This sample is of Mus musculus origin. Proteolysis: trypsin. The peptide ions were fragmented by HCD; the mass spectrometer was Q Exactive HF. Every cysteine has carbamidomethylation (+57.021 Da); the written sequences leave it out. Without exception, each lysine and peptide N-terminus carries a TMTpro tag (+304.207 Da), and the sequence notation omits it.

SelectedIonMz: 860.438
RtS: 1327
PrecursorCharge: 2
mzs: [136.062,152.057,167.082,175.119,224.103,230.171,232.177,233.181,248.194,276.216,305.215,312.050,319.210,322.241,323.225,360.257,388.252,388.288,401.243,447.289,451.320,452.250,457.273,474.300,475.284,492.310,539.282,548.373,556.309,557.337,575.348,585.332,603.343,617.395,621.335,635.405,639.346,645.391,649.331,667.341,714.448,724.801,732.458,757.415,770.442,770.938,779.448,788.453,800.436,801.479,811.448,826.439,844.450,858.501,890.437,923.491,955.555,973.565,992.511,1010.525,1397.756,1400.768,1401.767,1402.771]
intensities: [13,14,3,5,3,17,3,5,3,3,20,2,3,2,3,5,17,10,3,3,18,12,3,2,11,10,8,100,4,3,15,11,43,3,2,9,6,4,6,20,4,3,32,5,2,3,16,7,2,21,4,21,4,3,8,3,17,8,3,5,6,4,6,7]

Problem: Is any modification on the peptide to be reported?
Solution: Yes. Reportable: oxidation on M1 and phosphorylation on S6.

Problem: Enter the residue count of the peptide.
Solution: It contains 10 residues.

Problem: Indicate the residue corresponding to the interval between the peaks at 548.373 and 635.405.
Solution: The separation is 87.032, consistent with serine (S) at residue mass 87.032.

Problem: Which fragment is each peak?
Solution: y1 +K (451.320), y2 +P (548.373), y3 +S (635.405), y4 +P (732.458), b1 +M[Oxidation] (452.250), b2 +S (539.282), b3 +Q (667.341), y3-18 (617.395), y4-18 (714.448), y5-98 (801.479), y5-98^2+ (401.243), y6-98 (858.501), y7-98 (955.555), b2-64 (475.284), b3-64 (603.343), b3-18 (649.331), b5-64 (757.415), b6-98 (890.437), a3 (639.346), p-98^2+ (811.448), whole tag (305.215)

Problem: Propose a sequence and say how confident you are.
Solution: M[Oxidation]SQPGS[Phospho]PSPK, probability 0.99

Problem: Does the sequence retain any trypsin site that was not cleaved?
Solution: The peptide contains none.

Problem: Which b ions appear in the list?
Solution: b1, b2 and b3.